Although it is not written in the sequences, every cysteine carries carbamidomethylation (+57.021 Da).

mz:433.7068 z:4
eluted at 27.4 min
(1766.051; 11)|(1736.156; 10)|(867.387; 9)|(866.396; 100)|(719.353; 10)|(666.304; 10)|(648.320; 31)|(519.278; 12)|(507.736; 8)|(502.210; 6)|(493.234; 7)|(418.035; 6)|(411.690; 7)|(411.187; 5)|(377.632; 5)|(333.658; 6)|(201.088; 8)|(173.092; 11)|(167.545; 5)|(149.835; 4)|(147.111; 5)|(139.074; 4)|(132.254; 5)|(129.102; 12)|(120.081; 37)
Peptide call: AEHRGGSGNFAEDKEK [good, 90%]
PTMs: none | Formula: C71H110N24O27 | Monoisotopic mass: 1730.7972 Da | Precursor error: +0.5 ppm | Share of listed intensity explained: 68% | Cleavages seen: 6 of 15 | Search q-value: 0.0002
Fragment annotation: b9 at 866.396 | Imm-F at 120.081 | y5 at 648.320 | y1-H2O at 129.102 | y4 at 519.278 | a2 at 173.092 | y6 at 719.353 | b2 at 201.088 | y1 at 147.111

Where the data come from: Derived from Salmonella enterica subsp. enterica serovar Typhimurium str. 14028S. The study examines how Salmonella Typhimurium adapts its proteome to growth outside the host, combining nutrient-rich (LB) or minimal (PCN) medium with growth temperatures from 8 °C to 37 °C. Whole-cell lysates of wild-type cultures at late-log phase were analysed by label-free quantification, with three biological replicates per condition. Each lower temperature was compared with 37 °C in the same medium. Conditions of this sample: strain: 14028s (NCTC 12023); genotype: wild type; material: whole cell lysate; treatment: growth temperature 20 °C; medium: LB medium. enzyme=trypsin. Mass spectrometer used: Q Exactive.